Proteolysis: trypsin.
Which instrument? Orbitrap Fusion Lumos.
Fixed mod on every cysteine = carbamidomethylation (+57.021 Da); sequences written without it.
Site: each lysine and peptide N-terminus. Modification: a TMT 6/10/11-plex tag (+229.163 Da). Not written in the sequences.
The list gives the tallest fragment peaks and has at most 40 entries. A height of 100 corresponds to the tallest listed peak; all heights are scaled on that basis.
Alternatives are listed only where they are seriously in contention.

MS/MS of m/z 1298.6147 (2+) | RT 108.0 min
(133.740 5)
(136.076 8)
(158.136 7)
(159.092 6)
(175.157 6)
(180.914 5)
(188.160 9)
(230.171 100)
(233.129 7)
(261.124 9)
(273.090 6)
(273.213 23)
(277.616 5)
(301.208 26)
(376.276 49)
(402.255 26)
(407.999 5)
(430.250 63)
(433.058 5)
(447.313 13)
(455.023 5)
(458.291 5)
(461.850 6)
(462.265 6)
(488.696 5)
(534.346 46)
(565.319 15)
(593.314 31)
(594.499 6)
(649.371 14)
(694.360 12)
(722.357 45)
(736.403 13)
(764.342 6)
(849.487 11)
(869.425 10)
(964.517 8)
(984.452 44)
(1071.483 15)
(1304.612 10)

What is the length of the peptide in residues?
Length: 18 residues.

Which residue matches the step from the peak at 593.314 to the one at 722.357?
Delta = 129.043; match: glutamate (E) (residue mass 129.043).

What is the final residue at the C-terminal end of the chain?
Lysine, i.e. K.

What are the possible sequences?
1. AEYEFDSPYWDDISDSAK | confident, 99%

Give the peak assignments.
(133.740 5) ?
(136.076 8) immonium Y
(158.136 7) ?
(159.092 6) immonium W
(175.157 6) ?
(180.914 5) ?
(188.160 9) ?
(230.171 100) tag ion
(233.129 7) internal PY-CO
(261.124 9) internal PY
(273.090 6) ?
(273.213 23) a1
(277.616 5) ?
(301.208 26) b1
(376.276 49) y1
(402.255 26) a2
(407.999 5) ?
(430.250 63) b2
(433.058 5) ?
(447.313 13) y2
(455.023 5) ?
(458.291 5) ?
(461.850 6) ?
(462.265 6) ?
(488.696 5) ?
(534.346 46) y3
(565.319 15) a3
(593.314 31) b3
(594.499 6) ?
(649.371 14) y4
(694.360 12) a4
(722.357 45) b4
(736.403 13) y5
(764.342 6) ?
(849.487 11) y6
(869.425 10) b5
(964.517 8) y7
(984.452 44) b6
(1071.483 15) b7
(1304.612 10) ?

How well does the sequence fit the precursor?
That is an error of +3.5 ppm, since the calculated m/z is 1298.6102.

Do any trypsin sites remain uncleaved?
Count: 0.